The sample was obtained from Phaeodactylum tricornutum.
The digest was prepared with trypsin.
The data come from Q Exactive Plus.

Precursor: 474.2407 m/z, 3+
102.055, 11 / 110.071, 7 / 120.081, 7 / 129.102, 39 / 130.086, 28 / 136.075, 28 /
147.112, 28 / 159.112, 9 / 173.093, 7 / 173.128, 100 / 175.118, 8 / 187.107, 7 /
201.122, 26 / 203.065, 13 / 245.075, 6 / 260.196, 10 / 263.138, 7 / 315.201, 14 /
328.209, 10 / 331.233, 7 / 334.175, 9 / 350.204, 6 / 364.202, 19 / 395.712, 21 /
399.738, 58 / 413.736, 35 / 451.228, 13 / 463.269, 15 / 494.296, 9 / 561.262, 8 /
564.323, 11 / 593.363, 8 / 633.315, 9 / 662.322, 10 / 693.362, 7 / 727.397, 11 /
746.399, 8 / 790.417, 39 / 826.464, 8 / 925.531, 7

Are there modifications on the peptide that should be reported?
No, nothing to report.

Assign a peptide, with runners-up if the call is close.
1) SLVSDEPEFNRK: 99%

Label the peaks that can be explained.
147.112 is y1 | 564.323 is y4 | 693.362 is y5 | 790.417 is y6 | 395.712 is y6^2+ | 561.262 is y9^2+ | 201.122 is b2 | 129.102 is y1-H2O | 130.086 is y1-NH3 | 451.228 is y7-H2O^2+ | 173.128 is a2 | 159.112 is internal VS-CO | 187.107 is internal VS | 203.065 is internal SD | 245.075 is internal DE | 102.055 is Imm-E | 120.081 is Imm-F

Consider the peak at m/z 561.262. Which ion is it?
The identity of the m/z 561.262 peak is y9^2+: the last 9 residues (SDEPEFNRK), charge 2+.

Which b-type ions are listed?
b2.